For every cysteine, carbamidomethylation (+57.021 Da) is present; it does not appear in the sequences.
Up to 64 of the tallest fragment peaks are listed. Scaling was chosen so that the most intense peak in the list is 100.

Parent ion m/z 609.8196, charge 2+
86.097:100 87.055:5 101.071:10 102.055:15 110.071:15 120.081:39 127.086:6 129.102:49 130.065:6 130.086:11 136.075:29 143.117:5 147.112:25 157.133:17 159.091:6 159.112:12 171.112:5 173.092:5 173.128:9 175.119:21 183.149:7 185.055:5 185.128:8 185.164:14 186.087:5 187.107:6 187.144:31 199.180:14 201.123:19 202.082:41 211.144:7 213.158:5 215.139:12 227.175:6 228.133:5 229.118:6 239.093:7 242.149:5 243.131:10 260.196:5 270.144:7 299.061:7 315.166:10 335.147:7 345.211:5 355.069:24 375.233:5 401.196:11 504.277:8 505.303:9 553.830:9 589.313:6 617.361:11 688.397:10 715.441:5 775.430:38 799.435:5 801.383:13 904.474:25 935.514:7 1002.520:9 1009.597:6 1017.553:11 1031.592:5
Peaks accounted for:
175.119 → y1
375.233 → y3
504.277 → y4
617.361 → y5
688.397 → y6
775.430 → y7
904.474 → y8
1017.553 → y9
202.082 → b2
315.166 → b3
185.055 → b2-NH3
86.097 → imm. L/I
87.055 → imm. N
102.055 → imm. E
Likeliest peptide: SNLESALELSR
Match probability: 0.99
Mods: none
Elemental formula: C50H87N15O20
Monoisotopic mass: 1217.6252 Da
Precursor neutral mass: 1217.625 Da
Order not shown by the fragments: S1-N2, L9-S10

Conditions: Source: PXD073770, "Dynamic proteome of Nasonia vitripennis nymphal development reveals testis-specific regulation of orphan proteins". The biological material was derived from Nasonia vitripennis. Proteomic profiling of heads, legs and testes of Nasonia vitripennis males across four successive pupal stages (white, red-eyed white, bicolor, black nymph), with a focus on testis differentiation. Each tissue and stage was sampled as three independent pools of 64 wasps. Digestion: trypsin. Instrument of acquisition: Q Exactive HF.